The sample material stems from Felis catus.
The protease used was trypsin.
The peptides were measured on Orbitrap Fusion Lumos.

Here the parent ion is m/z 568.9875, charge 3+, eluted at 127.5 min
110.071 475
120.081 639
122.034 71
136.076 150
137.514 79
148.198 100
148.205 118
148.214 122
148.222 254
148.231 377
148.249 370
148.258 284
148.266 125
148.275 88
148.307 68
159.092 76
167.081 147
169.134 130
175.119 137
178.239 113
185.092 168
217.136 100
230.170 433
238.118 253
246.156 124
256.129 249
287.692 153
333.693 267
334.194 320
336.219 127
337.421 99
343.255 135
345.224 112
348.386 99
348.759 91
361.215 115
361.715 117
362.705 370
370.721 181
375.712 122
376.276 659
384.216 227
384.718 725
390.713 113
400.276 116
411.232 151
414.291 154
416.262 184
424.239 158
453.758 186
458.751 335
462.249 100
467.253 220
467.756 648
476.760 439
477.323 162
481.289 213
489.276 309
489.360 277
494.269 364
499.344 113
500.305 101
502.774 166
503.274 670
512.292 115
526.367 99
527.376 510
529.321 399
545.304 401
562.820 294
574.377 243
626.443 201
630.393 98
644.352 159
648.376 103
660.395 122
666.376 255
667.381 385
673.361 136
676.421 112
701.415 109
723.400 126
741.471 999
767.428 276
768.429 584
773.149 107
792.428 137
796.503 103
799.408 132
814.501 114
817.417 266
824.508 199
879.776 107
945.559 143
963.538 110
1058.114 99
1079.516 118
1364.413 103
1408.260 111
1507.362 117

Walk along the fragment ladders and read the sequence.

The precursor appears at m/z 568.9875 with charge 3+; its neutral mass is 1703.941 Da.

The y series goes from the C-terminus, and its starting value is water plus a proton (19.018):
y1 175.119: +156.101 = R
y2 246.156: +71.037 = A
y3 345.224: +99.068 = V
y4 416.262: +71.038 = A
y5 545.304: +129.042 = E
y6 673.361: +128.057 = Q
y8 817.417: +144.056 = a gap consistent with G + S
y10 1079.516: +262.099 = a gap consistent with D + F, or M + M
Gap between the last y ion and the whole peptide (MH+): 625.43 = a gap, left open

The b ladder begins at 1.007 (a proton) and is read from the N-terminus:
b1 343.255: +342.248 = L/I with the terminal +229.16
b2 414.291: +71.036 = A
b3 527.376: +113.085 = L/I
b4 626.443: +99.067 = V
b5 741.471: +115.028 = D
b7 945.559: +204.088 = a gap consistent with F + G

Given the precursor mass, the b ion at 741.471 and the y ion at 817.417 break bonds that are 147.07 apart: F
Given the precursor mass, the b ion at 945.559 and the y ion at 817.417 break bonds that are 57.02 apart: G
Given the precursor mass, the b ion at 945.559 and the y ion at 673.361 break bonds that are 87.04 apart: S

The matching sequence is (+229.16)-LALVDFGSQEAVAR, which has a calculated mass of 1703.941 Da. Note that the steps do not separate L from I.

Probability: 0.99
Fragment matches: 175.119 -> y1+ | 246.156 -> y2+ | 345.224 -> y3+ | 416.262 -> y4+ | 545.304 -> y5+ | 673.361 -> y6+ | 817.417 -> y8+ | 1079.516 -> y10+ | 343.255 -> b1+ | 414.291 -> b2+ | 527.376 -> b3+ | 626.443 -> b4+ | 741.471 -> b5+ | 945.559 -> b7+ | 799.408 -> y8-H2O+ | 120.081 -> imm F | 230.170 -> whole tag